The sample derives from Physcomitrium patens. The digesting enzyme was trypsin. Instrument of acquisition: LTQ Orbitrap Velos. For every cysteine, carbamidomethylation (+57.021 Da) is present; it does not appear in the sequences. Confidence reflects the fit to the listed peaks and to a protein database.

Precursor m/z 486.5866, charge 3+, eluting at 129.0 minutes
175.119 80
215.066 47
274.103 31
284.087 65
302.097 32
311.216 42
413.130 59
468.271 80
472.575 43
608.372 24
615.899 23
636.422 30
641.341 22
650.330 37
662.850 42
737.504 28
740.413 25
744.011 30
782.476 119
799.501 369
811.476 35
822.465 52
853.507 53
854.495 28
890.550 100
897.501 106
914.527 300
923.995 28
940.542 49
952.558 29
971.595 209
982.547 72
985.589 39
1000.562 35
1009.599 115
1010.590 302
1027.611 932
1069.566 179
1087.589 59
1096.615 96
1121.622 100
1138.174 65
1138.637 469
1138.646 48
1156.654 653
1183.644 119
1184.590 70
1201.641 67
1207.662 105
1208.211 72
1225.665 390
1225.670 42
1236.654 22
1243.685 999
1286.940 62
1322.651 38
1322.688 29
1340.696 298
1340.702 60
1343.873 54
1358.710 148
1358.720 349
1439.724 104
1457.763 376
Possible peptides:
1. [Acetyl]-GDSELDAIRQRR: very high, 99%
Chemical formula: C58H100N22O22
Precursor error: -0.2 ppm
Explained intensity: 51%
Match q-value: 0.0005
Protein: Uncharacterized protein (LOC112291359, A0A2K1JID3)
Neutral mass: 1456.738 Da
Order taken from the database: A7-R11
Ions assigned: 175.119: y1, 215.066: b2, 274.103: a3, 284.087: b3-H2O, 302.097: b3, 413.130: b4-H2O, 782.476: y6-NH3, 799.501: y6, 897.501: y7-NH3, 914.527: y7, 1009.599: y8-H2O, 1010.590: y8-NH3, 1027.611: y8, 1138.646: y9-H2O, 1156.654: y9, 1225.670: y10-H2O, 1243.685: y10, 1340.702: y11-H2O, 1358.710: y11